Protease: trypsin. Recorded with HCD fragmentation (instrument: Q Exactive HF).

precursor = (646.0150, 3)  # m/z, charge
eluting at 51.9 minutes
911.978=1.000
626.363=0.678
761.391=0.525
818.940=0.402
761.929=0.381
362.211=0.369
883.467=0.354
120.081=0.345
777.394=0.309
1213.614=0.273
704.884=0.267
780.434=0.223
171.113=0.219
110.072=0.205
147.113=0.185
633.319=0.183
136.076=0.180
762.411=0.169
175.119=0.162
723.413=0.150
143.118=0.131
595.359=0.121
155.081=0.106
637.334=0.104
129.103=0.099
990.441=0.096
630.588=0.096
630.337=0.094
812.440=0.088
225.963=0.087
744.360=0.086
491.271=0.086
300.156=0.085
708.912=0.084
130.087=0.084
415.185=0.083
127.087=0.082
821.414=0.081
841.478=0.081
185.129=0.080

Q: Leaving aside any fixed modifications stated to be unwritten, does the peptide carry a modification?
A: No modification to report.

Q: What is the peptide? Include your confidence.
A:
1. LGEDLDRPLFGPPGSPIR (99%)

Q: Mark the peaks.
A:
y17^2	911.978
y6	626.363
y15^2	818.940
y7^2	362.211
y16^2	883.467
imm. F	120.081
b11	1213.614
y13^2	704.884
y8	780.434
b2	171.113
y1	175.119
y7	723.413
a2	143.118
internal GP	155.081
b3	300.156
b4	415.185
internal GP-CO	127.087

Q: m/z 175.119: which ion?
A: m/z 175.119 is y1: the last residue (R), charge 1+.

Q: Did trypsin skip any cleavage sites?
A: No.